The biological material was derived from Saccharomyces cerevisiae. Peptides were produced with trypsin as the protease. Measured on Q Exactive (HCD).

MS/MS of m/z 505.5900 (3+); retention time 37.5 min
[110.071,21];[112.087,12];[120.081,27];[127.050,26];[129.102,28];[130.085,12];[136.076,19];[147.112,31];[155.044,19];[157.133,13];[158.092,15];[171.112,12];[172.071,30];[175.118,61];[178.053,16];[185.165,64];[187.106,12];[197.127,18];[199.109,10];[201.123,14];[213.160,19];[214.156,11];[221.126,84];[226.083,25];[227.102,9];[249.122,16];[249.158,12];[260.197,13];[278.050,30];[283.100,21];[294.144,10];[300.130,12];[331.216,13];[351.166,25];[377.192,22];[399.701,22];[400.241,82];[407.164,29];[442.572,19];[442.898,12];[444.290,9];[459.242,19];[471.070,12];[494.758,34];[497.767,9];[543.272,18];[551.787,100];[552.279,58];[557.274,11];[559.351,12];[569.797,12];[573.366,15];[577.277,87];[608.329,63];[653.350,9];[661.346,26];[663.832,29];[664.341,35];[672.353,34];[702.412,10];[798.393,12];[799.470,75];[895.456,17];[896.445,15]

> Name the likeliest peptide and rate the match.
GNQLNANTELERR (confidence 0.90)

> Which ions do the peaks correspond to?
Imm-R-NH3 112.087 | b2-NH3 155.044 | y1-NH3 158.092 | b2 172.071 | y1 175.118 | b3-NH3 283.100 | b3 300.130 | y2 331.216 | y7++ 459.242 | y8++ 494.758 | y9-NH3++ 543.272 | y9++ 551.787 | y10++ 608.329 | y11-NH3++ 663.832 | y11++ 672.353

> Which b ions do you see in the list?
b2 and b3.

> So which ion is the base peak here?
Peak at m/z 551.787, assigned y9++: the last 9 residues (NANTELERR), charge 2+.

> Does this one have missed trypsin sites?
Number missed: 1, directly after R12.

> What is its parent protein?
E3 ubiquitin-protein ligase RSP5 (RSP5, P39940), residues 270 to 282.